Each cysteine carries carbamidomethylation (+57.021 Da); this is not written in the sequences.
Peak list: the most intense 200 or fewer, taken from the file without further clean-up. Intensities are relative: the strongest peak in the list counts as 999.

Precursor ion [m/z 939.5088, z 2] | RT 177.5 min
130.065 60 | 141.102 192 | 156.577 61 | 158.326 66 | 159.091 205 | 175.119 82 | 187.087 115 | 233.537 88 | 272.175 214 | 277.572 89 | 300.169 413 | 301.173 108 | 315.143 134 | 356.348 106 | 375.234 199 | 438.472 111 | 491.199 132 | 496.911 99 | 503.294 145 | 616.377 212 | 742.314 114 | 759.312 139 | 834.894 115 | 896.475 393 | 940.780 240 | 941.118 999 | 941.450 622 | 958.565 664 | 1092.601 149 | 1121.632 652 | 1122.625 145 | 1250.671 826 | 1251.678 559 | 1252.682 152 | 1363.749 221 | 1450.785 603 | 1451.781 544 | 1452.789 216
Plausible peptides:
1) LWQSLEYTQILQTVR	99%
Formula: C86H136N22O25
Theoretical neutral mass: 1877.0047 Da
Share of listed intensity explained: 60%
Species: Homo sapiens
Peaks accounted for: Imm-W at 159.091 | y1 at 175.119 | a2 at 272.175 | b2 at 300.169 | b2 iso1 at 301.173 | internal WQ at 315.143 | y3 at 375.234 | y4 at 503.294 | y5 at 616.377 | y8 at 958.565 | y9 at 1121.632 | y10 at 1250.671 | y10 iso1 at 1251.678 | y10 iso2 at 1252.682 | y11 at 1363.749 | y12 at 1450.785 | y12 iso1 at 1451.781 | y12 iso2 at 1452.789

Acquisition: Taxon: Homo sapiens. Conditions of this sample: strain: K562; treatment: none (nuclear proteome); extract: nuclear extract, FASP digest; method: label-free, SAX fractionation; fraction: SAX pH 4. Fragmentation by HCD.